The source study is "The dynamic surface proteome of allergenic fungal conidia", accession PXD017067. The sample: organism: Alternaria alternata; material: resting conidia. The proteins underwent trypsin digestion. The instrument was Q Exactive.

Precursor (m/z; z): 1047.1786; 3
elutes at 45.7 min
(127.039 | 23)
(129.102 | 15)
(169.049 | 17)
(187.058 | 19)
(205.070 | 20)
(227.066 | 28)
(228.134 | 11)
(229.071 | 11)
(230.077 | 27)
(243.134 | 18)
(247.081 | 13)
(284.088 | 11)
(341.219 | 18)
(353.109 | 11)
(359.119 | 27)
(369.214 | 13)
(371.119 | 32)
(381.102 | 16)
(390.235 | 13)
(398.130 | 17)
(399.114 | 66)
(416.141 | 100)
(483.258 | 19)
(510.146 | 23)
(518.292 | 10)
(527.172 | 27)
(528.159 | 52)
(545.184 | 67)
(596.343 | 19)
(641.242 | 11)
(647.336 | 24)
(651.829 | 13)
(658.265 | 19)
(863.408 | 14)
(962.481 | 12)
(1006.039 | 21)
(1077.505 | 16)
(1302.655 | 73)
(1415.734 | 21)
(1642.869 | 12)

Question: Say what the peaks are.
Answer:
390.235 y4
518.292 y5 +Q
647.336 y6 +E
863.408 y8 +TD
962.481 y9 +V
1077.505 y10 +D
1302.655 y12 +PK
651.829 y12^2
1415.734 y13 +L
1642.869 y15 +NI
1006.039 y19^2
359.119 b3 +[+42.0106]-SDN
416.141 b4 +G
545.184 b5 +E
658.265 b6 +I
129.102 y1-18
227.066 b2-18
398.130 b4-18
399.114 b4-17
527.172 b5-18
528.159 b5-17
641.242 b6-17
228.134 internal IN
230.077 internal DN
243.134 internal EI
341.219 internal INI
369.214 internal PTGI
483.258 internal PTGIN
596.343 internal PTGINI

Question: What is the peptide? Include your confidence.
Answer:
#1 [+42.0106]-SDNGEIEVENPTGINILPKDVTDEQGSVK (prob. 0.99)

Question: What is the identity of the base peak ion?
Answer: The m/z 416.141 peak is b4, meaning the first 4 residues (SDNG), charge 1+.